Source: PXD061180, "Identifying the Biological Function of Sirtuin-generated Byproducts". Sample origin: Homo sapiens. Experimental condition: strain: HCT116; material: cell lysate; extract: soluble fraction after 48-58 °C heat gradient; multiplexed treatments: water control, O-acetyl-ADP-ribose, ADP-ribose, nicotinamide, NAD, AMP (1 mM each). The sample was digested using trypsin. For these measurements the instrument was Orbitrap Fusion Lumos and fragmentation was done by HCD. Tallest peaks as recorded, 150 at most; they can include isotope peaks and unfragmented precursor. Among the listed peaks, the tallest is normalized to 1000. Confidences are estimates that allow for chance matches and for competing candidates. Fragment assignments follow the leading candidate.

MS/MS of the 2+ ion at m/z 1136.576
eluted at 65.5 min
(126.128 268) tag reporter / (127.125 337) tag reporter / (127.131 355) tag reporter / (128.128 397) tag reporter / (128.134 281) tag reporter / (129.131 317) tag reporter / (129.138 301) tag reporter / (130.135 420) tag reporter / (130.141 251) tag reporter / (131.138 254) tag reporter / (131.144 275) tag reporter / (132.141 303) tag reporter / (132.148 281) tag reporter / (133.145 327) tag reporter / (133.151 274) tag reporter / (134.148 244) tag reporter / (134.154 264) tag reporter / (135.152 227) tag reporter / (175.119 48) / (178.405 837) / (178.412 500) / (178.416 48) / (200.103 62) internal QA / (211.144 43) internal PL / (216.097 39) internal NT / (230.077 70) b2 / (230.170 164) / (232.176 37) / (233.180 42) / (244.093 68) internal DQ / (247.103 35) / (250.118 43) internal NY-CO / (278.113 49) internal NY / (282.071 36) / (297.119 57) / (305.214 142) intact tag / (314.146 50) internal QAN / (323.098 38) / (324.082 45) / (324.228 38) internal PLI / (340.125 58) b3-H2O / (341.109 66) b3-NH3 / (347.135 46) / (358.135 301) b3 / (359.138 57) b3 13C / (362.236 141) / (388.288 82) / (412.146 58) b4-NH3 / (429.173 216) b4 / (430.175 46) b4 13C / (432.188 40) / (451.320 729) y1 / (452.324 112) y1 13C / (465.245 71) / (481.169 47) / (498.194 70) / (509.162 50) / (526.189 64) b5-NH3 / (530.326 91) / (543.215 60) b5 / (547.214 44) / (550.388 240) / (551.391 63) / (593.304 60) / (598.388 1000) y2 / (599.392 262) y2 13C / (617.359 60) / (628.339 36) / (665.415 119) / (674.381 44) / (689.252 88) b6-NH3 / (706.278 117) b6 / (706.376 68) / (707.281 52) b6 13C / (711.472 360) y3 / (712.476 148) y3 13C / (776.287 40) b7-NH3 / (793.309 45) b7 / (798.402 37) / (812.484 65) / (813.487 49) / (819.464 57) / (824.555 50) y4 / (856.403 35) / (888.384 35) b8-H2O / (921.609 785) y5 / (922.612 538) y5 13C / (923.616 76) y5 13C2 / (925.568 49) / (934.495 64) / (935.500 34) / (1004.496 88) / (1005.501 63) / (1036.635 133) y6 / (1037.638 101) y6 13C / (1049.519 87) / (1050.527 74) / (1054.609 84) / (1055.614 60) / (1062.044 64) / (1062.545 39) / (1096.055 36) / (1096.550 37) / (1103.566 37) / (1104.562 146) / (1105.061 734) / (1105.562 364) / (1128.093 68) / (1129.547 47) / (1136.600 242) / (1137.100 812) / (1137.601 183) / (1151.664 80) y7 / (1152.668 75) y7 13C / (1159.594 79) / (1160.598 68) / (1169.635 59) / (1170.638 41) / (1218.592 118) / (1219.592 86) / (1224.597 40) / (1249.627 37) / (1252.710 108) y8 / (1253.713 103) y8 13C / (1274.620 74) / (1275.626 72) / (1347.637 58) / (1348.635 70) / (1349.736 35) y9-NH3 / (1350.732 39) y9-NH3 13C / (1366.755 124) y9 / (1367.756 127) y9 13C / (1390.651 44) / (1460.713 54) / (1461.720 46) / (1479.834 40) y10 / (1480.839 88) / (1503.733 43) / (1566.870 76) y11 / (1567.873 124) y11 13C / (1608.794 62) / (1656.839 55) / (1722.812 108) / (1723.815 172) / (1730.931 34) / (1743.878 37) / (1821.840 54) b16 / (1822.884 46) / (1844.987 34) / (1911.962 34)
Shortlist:
1) NDQANYSLNTDDPLIFK(+304.21) 0.99
Modified residues: a TMTpro tag on K17
Molecular formula: C94[13C]7H155N23[15N]2O34
Theoretical neutral mass: 2271.1344 Da
Bonds covered: 15 of 16
From protein: Adenosine deaminase (ADA, P00813)
Protein positions: 285-301
Measured neutral mass: 2271.137 Da
Stretches of unproven order: N1-D2